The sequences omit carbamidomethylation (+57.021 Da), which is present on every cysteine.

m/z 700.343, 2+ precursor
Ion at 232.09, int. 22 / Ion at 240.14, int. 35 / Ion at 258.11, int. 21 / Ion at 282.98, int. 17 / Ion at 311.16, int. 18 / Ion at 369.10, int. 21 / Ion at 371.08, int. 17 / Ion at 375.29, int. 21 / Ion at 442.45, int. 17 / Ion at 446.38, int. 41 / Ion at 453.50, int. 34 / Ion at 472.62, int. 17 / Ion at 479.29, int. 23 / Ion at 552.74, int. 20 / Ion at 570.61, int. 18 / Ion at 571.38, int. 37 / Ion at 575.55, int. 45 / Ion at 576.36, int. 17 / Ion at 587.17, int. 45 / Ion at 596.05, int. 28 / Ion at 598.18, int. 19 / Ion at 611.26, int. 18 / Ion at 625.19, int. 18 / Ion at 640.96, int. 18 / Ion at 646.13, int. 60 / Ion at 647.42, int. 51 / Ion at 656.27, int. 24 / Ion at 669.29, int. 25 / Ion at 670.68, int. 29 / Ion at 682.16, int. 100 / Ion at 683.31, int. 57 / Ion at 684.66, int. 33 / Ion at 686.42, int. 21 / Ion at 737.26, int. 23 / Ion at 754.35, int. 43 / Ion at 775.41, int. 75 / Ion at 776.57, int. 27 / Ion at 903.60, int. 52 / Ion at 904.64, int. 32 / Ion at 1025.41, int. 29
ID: [-17.0265]-QQQEKEAEALSR (99%)
Chemical formula: C57H94N18O23 | Theoretical neutral mass: 1398.6739 Da | Intensity explained: 43% | Backbone bonds with an ion: 7 of 11 | From protein: Partner of Y14 and mago (Pym1, Q8CHP5) | Protein positions: 99-110 | Precursor neutral mass: 1398.671 Da | Stretches of unproven order: Q1-Q2, Q3-E4, L10-R12
Fragment matches: {"375.29": "y3", "446.38": "y4", "575.55": "y5", "646.13": "y6", "775.41": "y7", "903.60": "y8", "240.14": "b2", "625.19": "b5", "754.35": "b6", "1025.41": "b9", "479.29": "b4-H2O", "737.26": "b6-NH3", "576.36": "y5 isotope", "776.57": "y7 isotope", "904.64": "y8 isotope"}

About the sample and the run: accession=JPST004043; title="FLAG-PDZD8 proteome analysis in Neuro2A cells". The biological material was derived from Mus musculus. The study identifies proteins that bind PDZD8 in mouse Neuro2A cells. FLAG-PDZD8 complexes were purified with anti-FLAG antibody from cells stably expressing FLAG-PDZD8 or a control vector, and peptides found in the control were subtracted from those in the FLAG-PDZD8 pull-down. Conditions of this sample: strain: Neuro2A; material: anti-FLAG immunoprecipitate from whole cell extract; extract: anti-FLAG affinity purification, SDS-PAGE. Enzymatic digestion was performed using trypsin. For these measurements the instrument was LTQ Orbitrap. Low-resolution MS/MS; allow 0.5 m/z on fragment masses.